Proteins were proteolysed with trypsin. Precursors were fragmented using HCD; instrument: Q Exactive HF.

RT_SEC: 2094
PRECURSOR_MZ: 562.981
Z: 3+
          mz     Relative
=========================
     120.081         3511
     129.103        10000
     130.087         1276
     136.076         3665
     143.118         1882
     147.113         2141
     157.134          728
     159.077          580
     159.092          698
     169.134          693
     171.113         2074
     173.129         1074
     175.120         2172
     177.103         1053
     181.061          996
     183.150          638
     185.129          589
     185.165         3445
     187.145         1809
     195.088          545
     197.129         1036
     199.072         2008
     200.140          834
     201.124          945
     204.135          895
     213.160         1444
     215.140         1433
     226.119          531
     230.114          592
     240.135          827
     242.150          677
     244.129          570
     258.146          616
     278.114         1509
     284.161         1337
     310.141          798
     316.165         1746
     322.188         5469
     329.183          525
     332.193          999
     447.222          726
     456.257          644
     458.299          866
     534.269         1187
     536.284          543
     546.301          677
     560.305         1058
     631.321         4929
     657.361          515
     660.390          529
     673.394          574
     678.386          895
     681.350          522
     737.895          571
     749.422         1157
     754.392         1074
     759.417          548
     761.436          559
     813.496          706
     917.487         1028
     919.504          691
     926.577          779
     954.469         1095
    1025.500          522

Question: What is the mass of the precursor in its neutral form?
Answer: Neutral mass = 3 × (m/z − 1.00728) = 1685.921 Da.

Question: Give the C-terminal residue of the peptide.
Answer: Arginine, symbol R.

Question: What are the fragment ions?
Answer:
175.120: y(1) +R
322.188: y(2) +F
534.269: y(4) +PD
631.321: y(5) +P
316.165: y(5)^2
759.417: y(6) +K
917.487: y(8) +SA
258.146: b(2) +KE
244.129: b(4)^2 +TQ
657.361: b(6) +LG
329.183: b(6)^2
240.135: b(2)-18
310.141: internal PPD
120.081: immonium F

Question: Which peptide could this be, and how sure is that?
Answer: {"KETQLGISAKPPDFR": "99%"}

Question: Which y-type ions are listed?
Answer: y1, y2, y4, y5, y6 and y8.

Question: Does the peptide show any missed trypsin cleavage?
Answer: No cut occurred after K1, so the count is 1.

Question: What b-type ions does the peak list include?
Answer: b2, b4 and b6.

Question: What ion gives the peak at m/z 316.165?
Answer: m/z 316.165 is y(5)^2: the last 5 residues (PPDFR), charge 2+.